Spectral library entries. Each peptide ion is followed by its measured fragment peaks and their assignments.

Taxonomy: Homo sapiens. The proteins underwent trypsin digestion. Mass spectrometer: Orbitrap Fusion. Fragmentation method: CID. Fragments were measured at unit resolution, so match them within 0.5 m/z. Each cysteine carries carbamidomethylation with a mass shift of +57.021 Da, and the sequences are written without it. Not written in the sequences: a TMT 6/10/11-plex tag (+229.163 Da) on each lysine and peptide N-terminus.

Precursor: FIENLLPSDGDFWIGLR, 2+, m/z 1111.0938
  1262.7;999 = y11
  1263.7;999 = y11 isotope
  959.7;967 = b6
  960.6;647 = b6 isotope
  963.5;628 = y8
  791.5;620 = y6
  931.3;568
  1259.7;553
  847.5;529
  846.6;526 = b5
  964.5;411 = y8 isotope
  792.5;404 = y6 isotope
  733.3;364 = b4
  1264.7;314
  1258.8;289 = b9
  1431.8;278
  1430.8;238 = b11
  1375.7;233 = y12
  1603.8;179
  1217.7;162
  1066.4;153
  1376.8;144 = y12 isotope
  490.5;142 = b2
  1078.5;141 = y9
  1490.0;130
  734.4;130 = b4 isotope
  1382.2;117
  965.4;115
  1161.5;114
  619.4;109 = b3
  1057.3;109
  1185.5;107
  1090.5;103
  377.2;100 = b1
  620.4;99
  1201.8;98
  967.3;96
  1260.6;95
  1100.7;91
  774.5;91 = y6-17
  809.3;90
  961.8;89
  1202.8;85
  1094.1;82
  1317.1;81
  1242.6;81
  1846.0;79
  1165.8;79 = y10
  1084.8;75
  1307.0;75
  1166.6;74 = y10 isotope
  1395.0;72
  1067.1;72
  1245.8;71
  1088.2;71
  818.7;68 = a5
  1296.0;68
  1458.8;68
  706.3;66
  1095.3;63
  1214.5;63
  1452.5;63
  1019.7;61
  1252.4;61
Confidence: 0.99

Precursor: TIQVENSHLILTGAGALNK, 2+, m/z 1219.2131
  1073.7;999 = y9
  1186.8;714 = y10
  1187.9;624 = y10 isotope
  1074.8;600 = y9 isotope
  960.6;568 = y8
  859.5;538 = y7
  1365.8;505 = b10 isotope
  1252.8;481
  1364.7;479 = b10
  961.6;471
  1251.8;452 = b9
  1138.6;446 = b8
  1142.0;438
  731.5;417 = y5
  1197.7;398
  1477.9;396 = b11
  1478.9;381 = b11 isotope
  860.5;379 = y7 isotope
  914.5;362 = b6
  1299.9;296 = y11
  1300.8;290 = y11 isotope
  1202.0;286
  671.5;275 = b4
  1139.8;273 = b8 isotope
  1562.0;255 = b12-17
  1708.0;235
  1437.9;228
  915.6;225 = b6 isotope
  1001.7;220 = b7
  572.4;204 = b3
  1211.0;197
  1767.1;180 = y15
  1437.0;178 = y12
  1639.0;176 = y14 isotope
  1054.7;174
  1638.0;172 = y14
  573.4;167
  802.5;164 = y6
  1002.6;160 = b7 isotope
  603.5;151 = y3
  1188.9;149
  1366.9;148
  1707.1;147 = b14
  800.6;141 = b5
  1561.0;140 = b12-18
  1523.9;135 = y13
  989.2;132
  1768.1;128 = y15 isotope
  1836.1;122
  1121.7;121 = b8-17
  1141.0;121
  909.6;119
  1110.9;118
  801.5;117
  1122.8;116
  1223.6;114
  1176.5;113
  1191.0;112
  1314.7;112
  1253.7;110
  490.3;103 = y2
  732.5;103 = y5 isotope
  672.4;101 = b4 isotope
  1525.1;100 = y13 isotope
Confidence: 0.99

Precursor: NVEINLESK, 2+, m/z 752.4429
  725.5;999
  743.7;995 = p-18^2+
  1347.8;839
  463.3;719 = y2
  734.4;662
  1346.8;659
  572.4;624 = b3
  819.5;618 = y5
  731.5;602
  685.4;587 = b4
  932.6;502 = y6
  1041.6;483 = b7
  737.5;466
  1061.7;456 = y7
  344.2;451 = b1
  688.4;412
  708.5;380
  705.5;374 = y4
  735.5;371
  933.5;364 = y6 isotope
  1042.6;327 = b7 isotope
  736.4;322
  742.6;314
  720.6;305
  1348.8;305
  560.3;299
  1062.6;293 = y7 isotope
  741.3;289
  799.4;288 = b5
  1160.7;285 = y8
  728.6;279
  376.2;262 = y1
  820.6;251 = y5 isotope
  230.2;248
  1128.7;247 = b8
  715.7;236
  1345.9;228
  732.3;227
  901.5;225
  415.3;225 = a2
  825.8;225
  802.6;224 = y5-17
  443.3;217 = b2
  766.2;217
  744.4;216
  840.8;214
  912.6;201 = b6
  738.3;198
  950.8;196
  1014.0;196
  740.4;196
  729.7;195
  592.4;195 = y3
  822.4;191
  982.2;190
  719.7;185
  686.5;175 = b4 isotope
  844.4;173
  573.4;172 = b3 isotope
  722.1;171
  714.7;165
  845.7;160
  1329.7;153
  798.5;152
Confidence: 0.99

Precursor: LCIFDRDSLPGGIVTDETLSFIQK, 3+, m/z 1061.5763
  995.4;999 = b16^2+
  1153.5;520 = y19^2+
  837.7;458 = b13^2+
  851.5;455 = y5
  1194.8;419 = y8
  887.2;363 = b14^2+
  1349.8;347 = b9
  1404.8;342
  878.6;267 = b5
  852.5;266 = y5 isotope
  1284.0;263 = b21^2+
  1110.2;258 = b18^2+
  1166.8;250 = b19^2+
  617.4;240 = y3
  996.1;234
  1340.9;234 = y22^2+
  1275.0;224
  917.8;222 = y15^2+
  1195.7;220 = y8 isotope
  1350.8;213 = b9 isotope
  764.5;189 = y4
  1211.0;189 = y20^2+
  965.7;188
  1111.1;182
  1410.9;175 = y10
  376.3;174 = y1
  504.4;173 = y2
  1149.6;161 = b7
  1154.2;155
  963.8;154
  1201.5;153
  1101.4;152
  823.6;146
  879.5;145 = b5 isotope
  780.8;144 = b12^2+
  1030.8;144
  575.5;134 = b7^2+
  1158.3;128
  964.7;125 = y6
  933.8;124
  1176.7;122
  986.4;118
  1351.8;116
  1013.4;115
  1210.1;114
  1202.1;113
  1411.9;111 = y10 isotope
  1514.0;111
  1097.1;108
  1421.0;103 = y23^2+
  503.4;101 = b2
  487.4;101 = y2-17
  1167.5;97
  1275.9;96
  765.4;96 = y4 isotope
  1041.8;94
  1066.7;93
  1310.8;92
  1021.3;89
  1284.6;89
  904.4;88
  800.6;87
  1332.7;86
  1087.9;85
Confidence: 0.99

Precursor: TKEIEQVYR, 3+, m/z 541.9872
  734.6;999
  733.8;472
  735.6;411
  644.1;368 = b7^2+
  725.4;329 = b8^2+
  594.5;322 = b6^2+
  530.3;309 = b5^2+
  409.4;203 = b3^2+
  582.0;199
  533.1;182
  698.2;172
  524.3;163
  401.6;147
  527.7;145
  536.3;117 = p-18^3+
  463.3;116
  466.0;103 = b4^2+
  635.1;99 = b7-18^2+
  521.6;93 = b5-18^2+
  489.3;91
  694.5;91 = y5
  807.5;90 = y6
  644.9;89
  682.5;85
  376.2;83
  395.1;74
  492.0;74
  533.8;70
  478.2;70
  565.3;70 = y4
  537.1;69
  736.5;69
  496.4;69
  580.5;67
  627.4;66
  331.3;62 = b1
  713.3;61
  389.4;59
  480.4;59
  510.8;59
  647.3;56
  509.9;52
  438.8;52
  711.6;51
  516.3;50
  561.5;50
  514.1;50
  230.1;49
  630.0;48
  726.5;48
  717.8;48
  927.4;47
  490.4;46
  585.6;45
  757.8;45
  468.8;44 = y7^2+
  670.0;44
  517.2;44
  707.5;43
  519.2;42
  596.9;42
  158.1;42 = y1-17
  451.4;41
  472.4;39
Confidence: 0.99

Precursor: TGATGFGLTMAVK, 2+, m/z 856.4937
  834.4;999
  778.6;723 = y5
  376.3;690 = y1
  1555.9;625
  844.6;624
  847.7;608 = p-18^2+
  948.7;605 = y7
  1152.7;603 = y9
  1554.9;575
  1237.7;571 = b11
  1336.8;547 = b12
  546.5;493 = y3
  764.5;490 = b6
  841.3;465
  1253.7;450 = y10
  1337.8;444 = b12 isotope
  1035.6;415 = b9
  677.4;404 = y4
  949.7;391 = y7 isotope
  825.8;381
  824.7;368
  934.5;365 = b8
  821.5;354 = b7
  736.5;353
  1554.0;348
  835.2;342
  560.3;330 = b4
  836.1;327
  1556.9;326
  617.5;299 = b5
  459.3;296 = b3
  1558.0;277
  1166.6;262 = b10
  779.7;262 = y5 isotope
  777.7;235
  885.2;227
  1382.8;227 = y12 isotope
  1153.7;212 = y9 isotope
  1148.3;210
  1381.8;209 = y12
  829.8;195
  838.4;192
  475.4;186 = y2
  1073.6;186
  891.6;185 = y6
  823.8;184
  1036.7;181 = b9 isotope
  906.6;180
  799.4;179
  985.7;176
  935.4;176 = b8 isotope
  982.2;171
  845.6;168
  790.9;167
  816.0;165
  828.6;165
  765.5;164 = b6 isotope
  1558.9;163
  1483.0;162
  1483.9;161
  815.3;157
  806.1;156
  909.6;153
  331.3;152 = b1
Confidence: 0.99